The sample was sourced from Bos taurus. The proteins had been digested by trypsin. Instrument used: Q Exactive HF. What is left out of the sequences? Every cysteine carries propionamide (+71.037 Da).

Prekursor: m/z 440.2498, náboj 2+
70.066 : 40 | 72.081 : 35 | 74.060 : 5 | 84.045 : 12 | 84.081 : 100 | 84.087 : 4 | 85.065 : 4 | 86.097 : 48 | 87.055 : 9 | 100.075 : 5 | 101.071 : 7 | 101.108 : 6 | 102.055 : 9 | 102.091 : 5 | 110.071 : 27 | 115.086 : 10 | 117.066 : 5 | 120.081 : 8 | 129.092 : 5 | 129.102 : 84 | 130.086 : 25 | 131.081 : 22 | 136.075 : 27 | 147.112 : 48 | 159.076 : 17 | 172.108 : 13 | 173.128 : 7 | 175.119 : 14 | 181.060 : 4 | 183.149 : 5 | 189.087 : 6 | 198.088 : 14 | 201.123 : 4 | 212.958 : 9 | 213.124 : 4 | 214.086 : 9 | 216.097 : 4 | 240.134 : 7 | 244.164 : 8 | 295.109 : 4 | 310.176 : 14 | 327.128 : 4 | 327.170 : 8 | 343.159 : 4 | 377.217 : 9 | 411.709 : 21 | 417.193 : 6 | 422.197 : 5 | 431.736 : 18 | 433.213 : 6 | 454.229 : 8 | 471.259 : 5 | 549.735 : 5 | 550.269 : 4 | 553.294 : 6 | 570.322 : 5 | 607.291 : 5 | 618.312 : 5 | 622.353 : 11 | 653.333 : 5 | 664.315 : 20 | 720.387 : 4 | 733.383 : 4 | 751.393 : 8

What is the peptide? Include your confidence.
- KEVNVYK (very high)

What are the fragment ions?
[(84.081, "imm. K-NH3"), (129.102, "y1-H2O"), (147.112, "y1"), (72.081, "imm. V"), (136.075, "imm. Y"), (130.086, "y1-NH3"), (431.736, "precursor-NH3++"), (310.176, "y2"), (84.045, "imm. E-H2O"), (622.353, "y5"), (102.055, "imm. E"), (87.055, "imm. N"), (454.229, "b4-NH3"), (751.393, "y6"), (240.134, "b2-H2O"), (553.294, "b5-NH3"), (101.108, "a1"), (471.259, "b4"), (570.322, "b5"), (343.159, "int. EVN"), (733.383, "b6")]

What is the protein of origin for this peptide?
PDZ domain-containing protein GIPC2 (GIPC2, Q1JQD4), residues 116 to 122.

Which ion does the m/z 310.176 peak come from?
The signal at m/z 310.176 corresponds to y2, namely the last 2 residues (YK), charge 1+.

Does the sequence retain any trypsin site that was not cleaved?
1; cleavage was missed after K1.

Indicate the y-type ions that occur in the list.
y1, y2, y5 and y6.